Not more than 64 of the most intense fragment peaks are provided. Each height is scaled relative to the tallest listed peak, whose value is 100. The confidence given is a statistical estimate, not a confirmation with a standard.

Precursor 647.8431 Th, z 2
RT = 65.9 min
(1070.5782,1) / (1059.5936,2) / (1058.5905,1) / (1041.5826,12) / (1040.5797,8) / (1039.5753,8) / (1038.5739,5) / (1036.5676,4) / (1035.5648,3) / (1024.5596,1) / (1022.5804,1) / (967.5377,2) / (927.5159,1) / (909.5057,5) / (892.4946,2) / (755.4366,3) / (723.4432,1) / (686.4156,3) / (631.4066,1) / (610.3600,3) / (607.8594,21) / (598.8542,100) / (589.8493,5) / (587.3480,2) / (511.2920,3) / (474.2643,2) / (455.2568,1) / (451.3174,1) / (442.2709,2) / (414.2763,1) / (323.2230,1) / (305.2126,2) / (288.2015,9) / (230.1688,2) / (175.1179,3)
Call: [+304.2071]-HS[+79.9663]VIGELR
Assignment confidence: confident, 99%
Formula: C47[13C]7H93N14[15N]2O18P; Theoretical neutral mass: 1293.6767 Da; Precursor error: -3.9 ppm; Cleavages seen: 6 of 7; Neutral mass: 1293.672 Da; Order taken from the database: G5-E6
Marked peaks:
y1 175.1179
y2 288.2015
tag ion 305.2126
a1 414.2763
b1 442.2709
b6-H3PO4²⁺ 455.2568
y4 474.2643
b2-H3PO4 511.2920
y5 587.3480
p-H3PO4²⁺ 598.8542
b3-H3PO4 610.3600
y6 686.4156
b4-H3PO4 723.4432
y7-H3PO4 755.4366
b6-H3PO4 909.5057
b7-H3PO4 1022.5804

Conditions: Sample conditions: fraction: 6. Protein cleavage by trypsin. The experiment used HCD for fragmentation.